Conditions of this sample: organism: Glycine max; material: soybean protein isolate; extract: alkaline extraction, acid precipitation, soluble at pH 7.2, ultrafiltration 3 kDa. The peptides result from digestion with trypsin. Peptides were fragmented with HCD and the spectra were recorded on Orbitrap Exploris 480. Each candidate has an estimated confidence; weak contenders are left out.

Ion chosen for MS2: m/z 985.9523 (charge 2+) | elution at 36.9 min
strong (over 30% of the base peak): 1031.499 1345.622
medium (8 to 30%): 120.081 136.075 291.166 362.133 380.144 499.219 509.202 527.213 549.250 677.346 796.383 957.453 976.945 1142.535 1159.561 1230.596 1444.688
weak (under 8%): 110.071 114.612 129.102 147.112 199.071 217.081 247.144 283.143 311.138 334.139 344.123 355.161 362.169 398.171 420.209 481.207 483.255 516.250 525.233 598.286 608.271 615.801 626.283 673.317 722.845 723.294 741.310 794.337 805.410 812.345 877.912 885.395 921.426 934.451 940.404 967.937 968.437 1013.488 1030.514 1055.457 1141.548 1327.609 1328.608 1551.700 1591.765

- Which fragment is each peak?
  147.112 is y1; 291.166 is y3; 420.209 is y4; 549.250 is y5; 677.346 is y6; 805.410 is y7; 934.451 is y8; 1031.499 is y9; 516.250 is y9(2+); 1159.561 is y10; 1230.596 is y11; 615.801 is y11(2+); 1345.622 is y12; 673.317 is y12(2+); 1444.688 is y13; 722.845 is y13(2+); 1591.765 is y14; 796.383 is y14(2+); 877.912 is y15(2+); 921.426 is y16(2+); 217.081 is b2; 380.144 is b3; 527.213 is b4; 626.283 is b5; 741.310 is b6; 812.345 is b7; 940.404 is b8; 1551.700 is b13; 129.102 is y1-H2O; 1013.488 is y9-H2O; 1141.548 is y10-H2O; 1142.535 is y10-NH3; 1327.609 is y12-H2O; 1328.608 is y12-NH3; 199.071 is b2-H2O; 362.133 is b3-H2O; 509.202 is b4-H2O; 608.271 is b5-H2O; 723.294 is b6-H2O; 794.337 is b7-H2O; 499.219 is a4; 598.286 is a5; 976.945 is p-H2O(2+); 247.144 is int FV; 283.143 is int YF-CO; 311.138 is int YF; 355.161 is int QPQ[Deamidated]; 362.169 is int FVD; 398.171 is int SYF; 483.255 is int PQ[Deamidated]QK; 525.233 is int YFVD; 120.081 is imm(F); 136.075 is imm(Y)

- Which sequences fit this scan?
  ESYFVDAQPQ[Deamidated]QKEEGSK
Certainty: probable
Alternative assignments: ESYFVDAQPQQ[Deamidated]KEEGSK [unlikely]
The fragments leave the site open.

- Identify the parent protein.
  Beta-conglycinin beta subunit 1 (CG-4, P25974, Glycine max), residues 409 to 425 (other genes whose proteins hold it: 5).

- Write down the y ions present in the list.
  y1, y3, y4, y5, y6, y7, y8, y9, y10, y11, y12, y13, y14, y15 and y16.

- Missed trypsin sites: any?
  Yes, 1: after K12.